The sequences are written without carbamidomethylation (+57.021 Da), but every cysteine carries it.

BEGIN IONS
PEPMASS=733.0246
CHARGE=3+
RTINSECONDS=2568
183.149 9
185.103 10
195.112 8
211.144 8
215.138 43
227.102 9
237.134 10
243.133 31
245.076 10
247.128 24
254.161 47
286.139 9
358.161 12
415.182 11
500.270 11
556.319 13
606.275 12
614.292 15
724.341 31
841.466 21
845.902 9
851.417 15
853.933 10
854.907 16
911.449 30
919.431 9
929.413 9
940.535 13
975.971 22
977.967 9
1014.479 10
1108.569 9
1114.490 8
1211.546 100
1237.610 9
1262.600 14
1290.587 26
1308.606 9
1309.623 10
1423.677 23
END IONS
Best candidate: IEDGLGEEKYKLMSLDELD
Estimated confidence: probable
Mods: none | Theoretical neutral mass: 2196.0508 Da | Share of listed intensity explained: 28% | Cleavages seen: 6 of 18 | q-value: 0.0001 | Source protein: amidase (CTHT_0059210, G0SD75) | Measured neutral mass: 2196.052 Da | Stretches of unproven order: I1-E2, L5-L15, L18-D19
Peak labels:
m/z 215.14: a2+
m/z 243.13: b2+
m/z 247.13: y2+
m/z 286.14: int DGL
m/z 358.16: b3+
m/z 415.18: b4+
m/z 853.93: b15++
m/z 911.45: b16++
m/z 975.97: b17++
m/z 977.97: y17++

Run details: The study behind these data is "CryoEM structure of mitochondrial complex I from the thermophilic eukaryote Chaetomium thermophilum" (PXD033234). Derived from Thermochaetoides thermophila. The sample: material: purified mitochondrial complex I. The digestion used trypsin. The instrument in this experiment was Orbitrap Fusion Lumos; ions were fragmented by HCD.